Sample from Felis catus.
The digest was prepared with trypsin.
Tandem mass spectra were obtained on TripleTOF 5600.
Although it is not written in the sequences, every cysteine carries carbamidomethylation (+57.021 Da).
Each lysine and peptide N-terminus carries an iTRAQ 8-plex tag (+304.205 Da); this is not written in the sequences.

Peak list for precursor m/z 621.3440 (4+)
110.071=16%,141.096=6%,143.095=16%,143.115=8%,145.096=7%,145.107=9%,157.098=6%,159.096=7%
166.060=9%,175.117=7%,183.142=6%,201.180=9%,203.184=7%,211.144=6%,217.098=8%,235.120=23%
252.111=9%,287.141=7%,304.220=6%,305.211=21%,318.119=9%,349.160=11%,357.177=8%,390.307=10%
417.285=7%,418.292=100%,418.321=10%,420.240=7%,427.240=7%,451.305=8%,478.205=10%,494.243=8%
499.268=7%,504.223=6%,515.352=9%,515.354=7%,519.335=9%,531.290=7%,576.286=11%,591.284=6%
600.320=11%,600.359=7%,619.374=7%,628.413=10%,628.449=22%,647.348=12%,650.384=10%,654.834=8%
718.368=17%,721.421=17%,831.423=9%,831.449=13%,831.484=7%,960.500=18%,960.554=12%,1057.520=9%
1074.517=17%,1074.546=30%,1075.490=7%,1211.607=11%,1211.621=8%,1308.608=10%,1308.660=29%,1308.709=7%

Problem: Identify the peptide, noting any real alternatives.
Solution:
#1 IPIFSAAGLPHNEIAAQICR (almost certain, 99%)

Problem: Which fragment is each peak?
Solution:
| m/z | ion |
|---|---|
| 110.071 | imm H |
| 175.117 | y1+ |
| 305.211 | whole tag |
| 318.119 | y2-NH3+ |
| 357.177 | int. NEI |
| 390.307 | a1+ |
| 418.292 | b1+ |
| 478.205 | int. PHNE |
| 515.352 | b2+ |
| 576.286 | y4+ |
| 654.834 | y11++ |
| 718.368 | y6+ |
| 831.449 | y7+ |
| 960.500 | y8+ |
| 1057.520 | y9-NH3+ |
| 1074.546 | y9+ |
| 1211.607 | y10+ |
| 1308.660 | y11+ |

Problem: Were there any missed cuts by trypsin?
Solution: No missed sites.